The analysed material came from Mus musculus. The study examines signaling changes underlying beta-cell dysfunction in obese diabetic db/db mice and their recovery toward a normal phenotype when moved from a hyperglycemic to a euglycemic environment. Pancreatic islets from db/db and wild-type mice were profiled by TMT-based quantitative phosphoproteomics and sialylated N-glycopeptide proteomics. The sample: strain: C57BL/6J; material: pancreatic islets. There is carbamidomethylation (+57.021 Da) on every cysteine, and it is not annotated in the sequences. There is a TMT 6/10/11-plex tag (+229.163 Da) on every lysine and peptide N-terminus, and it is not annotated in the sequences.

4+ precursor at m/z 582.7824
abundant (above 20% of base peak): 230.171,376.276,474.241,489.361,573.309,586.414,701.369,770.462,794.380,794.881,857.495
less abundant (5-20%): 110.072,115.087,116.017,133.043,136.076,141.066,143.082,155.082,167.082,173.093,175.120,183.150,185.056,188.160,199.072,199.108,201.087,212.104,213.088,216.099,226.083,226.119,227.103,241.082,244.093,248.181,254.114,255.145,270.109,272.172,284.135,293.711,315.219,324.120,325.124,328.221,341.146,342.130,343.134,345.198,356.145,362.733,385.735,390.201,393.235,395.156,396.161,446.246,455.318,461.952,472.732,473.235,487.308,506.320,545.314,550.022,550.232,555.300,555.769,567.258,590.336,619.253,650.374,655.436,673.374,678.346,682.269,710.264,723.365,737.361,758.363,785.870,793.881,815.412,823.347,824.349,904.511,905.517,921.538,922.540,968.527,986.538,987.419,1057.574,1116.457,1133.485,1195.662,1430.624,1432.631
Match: DEVQNEGTAAESDS[Phospho]PLK
Confidence: near certain
Elemental formula: C88[13C]8H157N22[15N]2O40P
Protein match: Cell cycle and apoptosis regulator protein 2 (Ccar2, Q8VDP4)
Location: 599-615
Order taken from the database: E6-S14
Fragment annotation: 230.171 (cleaved tag) | 293.711 (y(3)^2) | 328.221 (y(4)-H3PO4^2) | 345.198 (b(1)) | 376.276 (y(1)) | 385.735 (y(5)-H3PO4^2) | 446.246 (a(2)) | 474.241 (b(2)) | 489.361 (y(2)) | 545.314 (a(3)) | 555.300 (b(3)-H2O) | 573.309 (b(3)) | 586.414 (y(3)) | 655.436 (y(4)-H3PO4) | 673.374 (a(4)) | 701.369 (b(4)) | 770.462 (y(5)-H3PO4) | 815.412 (b(5)) | 857.495 (y(6)-H3PO4) | 986.538 (y(7)-H3PO4) | 1057.574 (y(8)-H3PO4)